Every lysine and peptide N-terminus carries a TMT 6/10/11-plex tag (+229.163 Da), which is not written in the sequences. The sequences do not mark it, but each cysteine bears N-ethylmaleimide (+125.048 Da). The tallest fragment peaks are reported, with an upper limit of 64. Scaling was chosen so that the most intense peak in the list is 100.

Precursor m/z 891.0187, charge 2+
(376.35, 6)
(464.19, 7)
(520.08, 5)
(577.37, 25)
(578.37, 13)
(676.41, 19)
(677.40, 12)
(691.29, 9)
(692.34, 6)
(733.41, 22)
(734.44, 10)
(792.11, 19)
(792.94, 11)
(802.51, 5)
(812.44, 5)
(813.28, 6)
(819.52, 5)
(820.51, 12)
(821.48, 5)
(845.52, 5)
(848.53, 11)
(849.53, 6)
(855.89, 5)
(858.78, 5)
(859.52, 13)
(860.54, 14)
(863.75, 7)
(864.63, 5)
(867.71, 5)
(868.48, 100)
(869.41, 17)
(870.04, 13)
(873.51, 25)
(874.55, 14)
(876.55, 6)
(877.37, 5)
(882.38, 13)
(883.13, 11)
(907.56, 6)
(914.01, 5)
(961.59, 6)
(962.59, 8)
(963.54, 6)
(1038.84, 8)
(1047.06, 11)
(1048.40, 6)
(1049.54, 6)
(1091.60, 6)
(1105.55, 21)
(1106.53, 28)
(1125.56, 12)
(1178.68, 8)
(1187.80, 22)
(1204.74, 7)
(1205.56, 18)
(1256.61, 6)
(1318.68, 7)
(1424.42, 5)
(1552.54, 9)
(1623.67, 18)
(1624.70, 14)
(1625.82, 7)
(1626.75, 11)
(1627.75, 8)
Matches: {"SFLVGSAAQS[Formyl]LSK": "85%", "something unlisted": "15%"}
PTMs: formylation on S10; Chemical formula: C74[13C]8H135N17[15N]2O24; Intensity explained: 29%; Backbone bonds with an ion: 10 of 12; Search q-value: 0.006; Precursor neutral mass: 1780.023 Da
Assignments: y1 (376.35), b2 (464.19), b3 (577.37), b4 (676.41), y4 (691.29), b5 (733.41), b5 M+1 (734.44), y5 (819.52), b6 (820.51), b6 M+1 (821.48), b7-H2O or y6-NH3 (873.51), y7 (961.59), b8 (962.59), b8 M+1 (963.54), y9 (1105.55), y10 (1204.74), b10 (1205.56), b11 (1318.68)

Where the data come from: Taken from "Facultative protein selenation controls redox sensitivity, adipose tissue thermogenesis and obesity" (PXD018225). Material from Mus musculus was analysed. Enzymatic digestion was performed using trypsin. Fragmentation: CID; instrument: LTQ Orbitrap Velos. Fragment masses are of low resolution, good to about 0.5 m/z.